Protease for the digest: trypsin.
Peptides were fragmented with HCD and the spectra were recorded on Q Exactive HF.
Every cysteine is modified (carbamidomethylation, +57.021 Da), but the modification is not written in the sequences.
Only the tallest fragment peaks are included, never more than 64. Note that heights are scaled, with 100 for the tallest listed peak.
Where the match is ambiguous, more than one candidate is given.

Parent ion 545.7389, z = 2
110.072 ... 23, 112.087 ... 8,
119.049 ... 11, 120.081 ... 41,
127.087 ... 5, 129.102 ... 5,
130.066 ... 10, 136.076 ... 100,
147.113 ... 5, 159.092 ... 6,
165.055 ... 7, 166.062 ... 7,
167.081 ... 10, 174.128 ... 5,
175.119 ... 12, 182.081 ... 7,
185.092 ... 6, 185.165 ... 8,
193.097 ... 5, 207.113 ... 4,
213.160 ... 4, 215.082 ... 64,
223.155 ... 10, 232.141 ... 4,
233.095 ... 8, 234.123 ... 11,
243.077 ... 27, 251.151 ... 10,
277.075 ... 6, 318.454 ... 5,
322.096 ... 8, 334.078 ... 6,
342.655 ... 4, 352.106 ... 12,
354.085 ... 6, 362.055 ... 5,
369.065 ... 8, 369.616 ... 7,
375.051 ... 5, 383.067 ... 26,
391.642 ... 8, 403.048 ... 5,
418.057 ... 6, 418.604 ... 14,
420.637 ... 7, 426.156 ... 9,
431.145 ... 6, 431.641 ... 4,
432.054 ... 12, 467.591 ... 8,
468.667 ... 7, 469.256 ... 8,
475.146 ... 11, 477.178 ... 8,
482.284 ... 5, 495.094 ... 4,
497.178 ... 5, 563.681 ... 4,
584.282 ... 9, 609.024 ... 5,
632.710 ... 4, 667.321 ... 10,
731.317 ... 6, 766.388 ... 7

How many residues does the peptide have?
Peptide length = 8 residues.

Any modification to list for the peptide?
Yes, modified as follows: oxidation on M4.

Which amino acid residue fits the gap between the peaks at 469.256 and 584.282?
The gap amounts to 115.026; the matching residue is aspartate (D) at residue mass 115.027.

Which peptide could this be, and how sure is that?
EMVM[Oxidation]DFFR
Reliability: confident, 98%
Not ruled out: none close

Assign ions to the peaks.
m/z 175.12: y1
m/z 469.26: y3
m/z 584.28: y4
m/z 731.32: y5
m/z 667.32: y5-CH4SO
m/z 766.39: y6-CH4SO
m/z 243.08: b2-H2O
m/z 233.10: a2
m/z 112.09: imm. R-NH3
m/z 120.08: imm. F

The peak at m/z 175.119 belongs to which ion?
You are looking at y1 at m/z 175.119, which corresponds to the last residue (R), charge 1+.

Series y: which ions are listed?
y1, y3, y4 and y5.

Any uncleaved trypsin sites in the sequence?
No.

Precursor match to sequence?
m/z (calc) = 545.7384; error = +0.8 ppm.